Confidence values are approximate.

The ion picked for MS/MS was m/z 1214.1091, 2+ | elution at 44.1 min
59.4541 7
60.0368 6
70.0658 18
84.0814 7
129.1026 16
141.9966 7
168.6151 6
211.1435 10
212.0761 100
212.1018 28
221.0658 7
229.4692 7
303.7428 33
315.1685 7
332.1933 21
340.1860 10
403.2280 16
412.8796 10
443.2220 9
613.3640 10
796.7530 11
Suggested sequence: LPEMTEEQLKPSGTGESPLANAK
Reliability: 60%
Identified fragments: 70.0658 P immonium, 84.0814 K-NH3 immonium, 129.1026 y1-H2O, 211.1435 b2, 315.1685 y3-NH3, 332.1933 y3, 340.1860 b3, 403.2280 y4, 613.3640 y6

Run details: Biological source: Fructobacillus tropaeoli. Digestion was done with trypsin. Tandem mass spectra were obtained on Q Exactive HF by means of HCD fragmentation.